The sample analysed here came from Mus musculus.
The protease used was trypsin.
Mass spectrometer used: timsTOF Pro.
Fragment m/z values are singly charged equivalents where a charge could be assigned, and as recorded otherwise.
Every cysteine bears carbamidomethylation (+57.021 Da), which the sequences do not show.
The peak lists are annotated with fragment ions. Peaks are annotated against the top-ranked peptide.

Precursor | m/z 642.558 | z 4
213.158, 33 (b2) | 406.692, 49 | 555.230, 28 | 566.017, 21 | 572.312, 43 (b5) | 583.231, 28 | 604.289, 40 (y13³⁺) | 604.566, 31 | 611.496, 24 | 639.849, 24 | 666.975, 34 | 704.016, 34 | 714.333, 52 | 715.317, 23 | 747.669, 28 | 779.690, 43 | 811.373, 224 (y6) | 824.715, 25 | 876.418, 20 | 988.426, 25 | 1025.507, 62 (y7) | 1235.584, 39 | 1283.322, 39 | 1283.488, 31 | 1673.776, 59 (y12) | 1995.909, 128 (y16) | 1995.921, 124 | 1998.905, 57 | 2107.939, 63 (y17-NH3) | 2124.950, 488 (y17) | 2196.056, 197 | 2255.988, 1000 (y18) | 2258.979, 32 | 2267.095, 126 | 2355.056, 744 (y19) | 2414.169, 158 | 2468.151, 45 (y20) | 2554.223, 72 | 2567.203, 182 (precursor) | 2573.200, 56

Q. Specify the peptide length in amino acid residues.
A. Length: 21 residues.

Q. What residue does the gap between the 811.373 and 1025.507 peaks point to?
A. The spacing of 214.134 matches lysine (K) with hydroxyisobutyrylation, whose residue mass is 214.132.

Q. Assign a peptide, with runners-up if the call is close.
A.
* VLVMEGAGHPCYLDK(+86.04)PDEWHK, probability 90%

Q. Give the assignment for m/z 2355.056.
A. The identity of the m/z 2355.056 peak is y19: the last 19 residues (VMEGAGHPCYLDKPDEWHK), charge 1+.

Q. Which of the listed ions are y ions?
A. y6, y7, y12, y13, y16, y17, y18, y19 and y20.